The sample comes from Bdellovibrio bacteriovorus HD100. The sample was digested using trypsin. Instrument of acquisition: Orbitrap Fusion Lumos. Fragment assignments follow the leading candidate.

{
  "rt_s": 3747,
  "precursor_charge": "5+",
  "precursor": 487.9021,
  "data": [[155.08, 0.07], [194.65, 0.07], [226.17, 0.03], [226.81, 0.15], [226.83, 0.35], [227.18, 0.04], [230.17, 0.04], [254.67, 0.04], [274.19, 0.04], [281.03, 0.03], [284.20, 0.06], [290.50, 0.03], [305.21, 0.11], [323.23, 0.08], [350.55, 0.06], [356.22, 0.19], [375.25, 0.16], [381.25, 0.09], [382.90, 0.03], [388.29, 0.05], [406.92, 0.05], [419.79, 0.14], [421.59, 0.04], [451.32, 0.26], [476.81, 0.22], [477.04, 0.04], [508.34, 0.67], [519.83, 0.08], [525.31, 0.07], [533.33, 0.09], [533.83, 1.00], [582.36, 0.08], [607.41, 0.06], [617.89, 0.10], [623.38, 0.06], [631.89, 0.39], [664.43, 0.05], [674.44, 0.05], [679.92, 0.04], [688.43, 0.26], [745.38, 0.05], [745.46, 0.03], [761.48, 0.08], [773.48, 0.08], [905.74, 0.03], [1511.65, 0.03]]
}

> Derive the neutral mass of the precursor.
2434.474 Da = 5 × (m/z − 1.00728).

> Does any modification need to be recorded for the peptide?
Yes: a TMTpro tag on the N-terminus, a TMTpro tag on K2 and a TMTpro tag on K15.

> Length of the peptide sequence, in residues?
The peptide has 15 residues.

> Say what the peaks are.
451.32 = y1, 226.17 = y1²⁺, 508.34 = y2, 254.67 = y2²⁺, 607.41 = y3, 664.43 = y4, 761.48 = y5, 381.25 = y5²⁺, 419.79 = b2²⁺, 476.81 = b3²⁺, 533.83 = b4²⁺, 582.36 = b5²⁺, 631.89 = b6²⁺, 688.43 = b7²⁺, 773.48 = b9²⁺, 525.31 = b4-NH3²⁺, 623.38 = b6-NH3²⁺, 679.92 = b7-NH3²⁺, 155.08 = internal PG, 227.18 = internal LI, 284.20 = internal LIG, 305.21 = tag ion

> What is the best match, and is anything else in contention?
(+304.21)-TK(+304.21)NNPVLIGEPGVGK(+304.21)
Probability: 0.99

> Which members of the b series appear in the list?
b2, b3, b4, b5, b6, b7 and b9.

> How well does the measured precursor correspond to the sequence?
Referenced to the computed m/z of 487.9019, the error is +0.5 ppm.

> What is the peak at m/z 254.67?
The peak at m/z 254.67 is y2²⁺: the last 2 residues (GK), charge 2+.

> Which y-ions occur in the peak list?
y1, y2, y3, y4 and y5.